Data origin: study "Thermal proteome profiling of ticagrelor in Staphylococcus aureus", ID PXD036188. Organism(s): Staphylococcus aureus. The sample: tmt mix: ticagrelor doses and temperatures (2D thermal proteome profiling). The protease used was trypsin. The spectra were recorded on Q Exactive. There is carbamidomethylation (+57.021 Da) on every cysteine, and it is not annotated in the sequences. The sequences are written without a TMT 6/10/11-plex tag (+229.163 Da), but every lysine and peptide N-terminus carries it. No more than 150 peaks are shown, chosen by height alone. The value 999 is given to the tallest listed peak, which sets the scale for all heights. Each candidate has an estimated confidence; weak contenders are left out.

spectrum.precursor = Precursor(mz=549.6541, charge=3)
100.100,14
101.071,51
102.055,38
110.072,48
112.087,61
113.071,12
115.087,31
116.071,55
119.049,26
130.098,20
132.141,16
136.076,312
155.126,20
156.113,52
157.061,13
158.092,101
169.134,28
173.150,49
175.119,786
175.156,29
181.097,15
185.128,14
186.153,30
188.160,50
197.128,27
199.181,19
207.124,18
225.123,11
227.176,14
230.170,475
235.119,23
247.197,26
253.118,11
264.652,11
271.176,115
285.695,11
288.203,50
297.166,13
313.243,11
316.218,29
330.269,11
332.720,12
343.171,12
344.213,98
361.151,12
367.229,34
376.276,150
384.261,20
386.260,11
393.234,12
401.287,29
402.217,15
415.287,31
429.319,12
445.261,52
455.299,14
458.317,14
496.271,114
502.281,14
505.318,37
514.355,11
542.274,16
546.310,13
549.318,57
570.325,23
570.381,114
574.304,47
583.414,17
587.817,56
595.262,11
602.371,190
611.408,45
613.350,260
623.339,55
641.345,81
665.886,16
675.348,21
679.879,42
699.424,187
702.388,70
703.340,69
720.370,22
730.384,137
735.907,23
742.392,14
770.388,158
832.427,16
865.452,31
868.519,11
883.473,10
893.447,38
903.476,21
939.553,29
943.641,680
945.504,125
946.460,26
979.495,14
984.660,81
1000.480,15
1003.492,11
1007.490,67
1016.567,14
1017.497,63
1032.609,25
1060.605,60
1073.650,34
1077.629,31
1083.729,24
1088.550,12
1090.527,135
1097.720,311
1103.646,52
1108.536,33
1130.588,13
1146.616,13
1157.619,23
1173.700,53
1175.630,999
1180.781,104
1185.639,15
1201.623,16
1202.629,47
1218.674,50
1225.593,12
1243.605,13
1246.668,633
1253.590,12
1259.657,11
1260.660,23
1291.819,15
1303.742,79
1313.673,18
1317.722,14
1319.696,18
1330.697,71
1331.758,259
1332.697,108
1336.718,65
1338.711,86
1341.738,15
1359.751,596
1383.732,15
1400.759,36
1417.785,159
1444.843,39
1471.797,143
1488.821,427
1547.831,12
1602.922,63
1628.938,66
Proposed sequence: NETEKDALIR
Probability: 0.98
Close rivals: none close
Theoretical neutral mass: 1645.9405 Da | Backbone bonds with an ion: 8 of 9 | Neutral mass: 1645.940 Da | Order taken from the database: E2-T3
Peaks accounted for: 1175.630 (b6), 175.119 (y1), 1246.668 (b7), 1359.751 (b8), 230.170 (intact tag), 1331.758 (a8), 271.176 (y2-NH3), 158.092 (y1-NH3), 344.213 (b1), 1303.742 (y9), 703.340 (b4), 112.087 (immonium R-NH3), 1060.605 (b5), 445.261 (a2), 1218.674 (a7), 288.203 (y2), 574.304 (b3), 102.055 (immonium E), 1073.650 (y7), 316.218 (a1), 401.287 (y3), 1032.609 (a5), 1157.619 (b6-H2O), 570.325 (y5-NH3), 675.348 (a4), 384.261 (y3-NH3), 1341.738 (b8-H2O), 455.299 (y4-NH3), 546.310 (a3)